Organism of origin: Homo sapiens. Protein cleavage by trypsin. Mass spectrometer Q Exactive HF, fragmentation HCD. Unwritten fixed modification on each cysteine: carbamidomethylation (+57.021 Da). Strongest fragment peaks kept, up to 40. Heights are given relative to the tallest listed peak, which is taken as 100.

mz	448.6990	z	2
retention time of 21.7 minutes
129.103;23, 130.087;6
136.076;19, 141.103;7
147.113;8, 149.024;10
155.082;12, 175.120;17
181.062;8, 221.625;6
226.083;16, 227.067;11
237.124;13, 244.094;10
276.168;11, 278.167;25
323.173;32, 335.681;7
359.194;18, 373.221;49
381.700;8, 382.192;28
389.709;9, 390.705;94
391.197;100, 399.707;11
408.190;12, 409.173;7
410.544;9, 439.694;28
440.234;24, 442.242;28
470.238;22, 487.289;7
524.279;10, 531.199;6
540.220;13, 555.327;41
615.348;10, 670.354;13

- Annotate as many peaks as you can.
  175.120 → y1
276.168 → y2
373.221 → y3
540.220 → y4
244.094 → b2
442.242 → y4-H3PO4
221.625 → y4-H3PO4²⁺
555.327 → y5-H3PO4
278.167 → y5-H3PO4²⁺
670.354 → y6-H3PO4
335.681 → y6-H3PO4²⁺
226.083 → b2-H2O
227.067 → b2-NH3
399.707 → precursor-H3PO4²⁺
439.694 → precursor-H2O²⁺

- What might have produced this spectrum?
  1. QDIS[+79.9663]PTR (confidence 0.99)